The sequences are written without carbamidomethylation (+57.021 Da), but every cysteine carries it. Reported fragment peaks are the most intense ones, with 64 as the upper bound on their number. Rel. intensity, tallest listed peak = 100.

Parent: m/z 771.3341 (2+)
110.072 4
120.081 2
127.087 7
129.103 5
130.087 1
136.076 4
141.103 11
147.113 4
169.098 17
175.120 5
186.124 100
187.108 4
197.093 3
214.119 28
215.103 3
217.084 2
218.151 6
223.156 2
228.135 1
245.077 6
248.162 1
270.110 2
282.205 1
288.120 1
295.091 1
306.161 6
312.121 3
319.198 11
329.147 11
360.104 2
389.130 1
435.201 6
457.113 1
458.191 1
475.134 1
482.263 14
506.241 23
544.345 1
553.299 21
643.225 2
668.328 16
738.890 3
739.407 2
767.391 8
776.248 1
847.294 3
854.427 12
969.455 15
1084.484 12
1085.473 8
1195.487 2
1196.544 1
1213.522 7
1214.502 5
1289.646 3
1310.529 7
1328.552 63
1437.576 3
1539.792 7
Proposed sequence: NVDEDDSVDAYTAK
Est. probability: 0.99
Calculated monoisotopic mass: 1540.6529 Da
Precursor mass error: +0.5 ppm
Matched intensity: 76%
Precursor neutral mass: 1540.654 Da
Residues the ladder does not order: N1-V2
Peak labels: 129.10 -> y1-H2O, 130.09 -> y1-NH3, 136.08 -> immonium Y, 147.11 -> y1, 169.10 -> SV-H2O internal, 186.12 -> a2, 187.11 -> SV internal, 197.09 -> b2-NH3, 214.12 -> b2, 215.10 -> VD internal, 217.08 -> DE-CO internal, 218.15 -> y2, 245.08 -> DE internal, 312.12 -> b3-NH3, 319.20 -> y3, 329.15 -> b3, 360.10 -> DED internal, 458.19 -> b4, 475.13 -> DEDD internal, 482.26 -> y4, 553.30 -> y5, 668.33 -> y6, 767.39 -> y7, 854.43 -> y8, 969.46 -> y9, 1084.48 -> y10, 1213.52 -> y11, 1328.55 -> y12

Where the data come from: The sample derives from Enterobacter cloacae. Sample conditions: strain: ATCC 23355; material: cell lysate; extract: streptavidin enrichment of click-labelled proteins. Protease for the digest: trypsin. Measured on Q Exactive Plus. The software merged each recognised isotope cluster into one peak at charge 1.